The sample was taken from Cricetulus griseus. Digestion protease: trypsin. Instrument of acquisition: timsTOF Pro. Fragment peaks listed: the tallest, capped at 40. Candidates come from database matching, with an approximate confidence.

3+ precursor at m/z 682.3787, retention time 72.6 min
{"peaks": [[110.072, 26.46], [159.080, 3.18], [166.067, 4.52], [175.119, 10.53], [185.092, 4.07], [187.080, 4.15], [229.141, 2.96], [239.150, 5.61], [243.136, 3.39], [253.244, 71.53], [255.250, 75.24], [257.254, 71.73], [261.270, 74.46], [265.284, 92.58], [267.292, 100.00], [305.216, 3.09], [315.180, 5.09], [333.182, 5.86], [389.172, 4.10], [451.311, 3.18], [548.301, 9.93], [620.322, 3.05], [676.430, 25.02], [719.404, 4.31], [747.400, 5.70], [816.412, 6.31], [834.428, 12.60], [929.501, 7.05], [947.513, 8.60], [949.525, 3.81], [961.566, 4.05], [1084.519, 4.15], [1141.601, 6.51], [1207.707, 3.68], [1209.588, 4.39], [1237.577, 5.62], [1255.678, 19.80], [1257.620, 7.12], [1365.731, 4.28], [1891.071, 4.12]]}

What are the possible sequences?
[TMTpro]-QDAQSLHGDIPQK[TMTpro] (confidence 99%)

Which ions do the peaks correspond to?
immonium H (110.072), tag ion (305.216), b2 (548.301), y3 (676.430), a4 (719.404), b4 (747.400), b5-H2O (816.412), b5 (834.428), b6-H2O (929.501), b6 (947.513), y6 (961.566), b8 (1141.601)

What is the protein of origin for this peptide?
Nucleolar RNA helicase 2 (LOC100774208, A0A8C2MB35), residues 457 to 469; number of other genes with the same peptide: 1.

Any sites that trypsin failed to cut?
No site was missed.